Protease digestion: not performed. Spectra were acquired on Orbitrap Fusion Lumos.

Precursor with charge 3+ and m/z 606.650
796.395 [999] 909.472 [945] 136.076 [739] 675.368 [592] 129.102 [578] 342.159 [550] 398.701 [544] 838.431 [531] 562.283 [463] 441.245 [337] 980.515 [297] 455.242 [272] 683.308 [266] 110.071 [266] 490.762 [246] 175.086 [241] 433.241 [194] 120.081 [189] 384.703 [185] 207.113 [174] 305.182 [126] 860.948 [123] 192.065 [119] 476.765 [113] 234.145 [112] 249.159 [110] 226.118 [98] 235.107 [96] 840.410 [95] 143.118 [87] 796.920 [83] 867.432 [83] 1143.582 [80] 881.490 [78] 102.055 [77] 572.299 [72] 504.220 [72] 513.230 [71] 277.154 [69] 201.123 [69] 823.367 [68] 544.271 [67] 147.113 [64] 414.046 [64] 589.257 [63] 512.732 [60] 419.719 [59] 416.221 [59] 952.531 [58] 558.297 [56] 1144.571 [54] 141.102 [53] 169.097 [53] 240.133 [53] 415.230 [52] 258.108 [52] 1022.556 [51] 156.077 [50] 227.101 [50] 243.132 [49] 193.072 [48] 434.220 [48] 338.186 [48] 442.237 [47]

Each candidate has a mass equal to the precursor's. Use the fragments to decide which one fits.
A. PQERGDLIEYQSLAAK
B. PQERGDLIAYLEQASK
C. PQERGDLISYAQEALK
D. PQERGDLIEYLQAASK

B. Matched b and y ions stand at 11 for A, 23 for B, 11 for C and 13 for D.

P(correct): 99%
Marked peaks: 147.113 (y1), 234.145 (y2), 305.182 (y3), 433.241 (y4), 562.283 (y5), 675.368 (y6), 338.186 (y6(2+)), 838.431 (y7), 419.719 (y7(2+)), 1022.556 (y9), 796.920 (y14(2+)), 860.948 (y15(2+)), 226.118 (b2), 683.308 (b6), 342.159 (b6(2+)), 796.395 (b7), 398.701 (b7(2+)), 909.472 (b8), 455.242 (b8(2+)), 980.515 (b9), 490.762 (b9(2+)), 1143.582 (b10), 572.299 (b10(2+)), 129.102 (y1-H2O), 415.230 (y4-H2O), 544.271 (y5-H2O), 881.490 (a8), 207.113 (internal AY-CO), 235.107 (internal AY), 243.132 (internal LE), 249.159 (internal YL-CO), 258.108 (internal QE), 277.154 (internal YL), 102.055 (imm E), 136.076 (imm Y)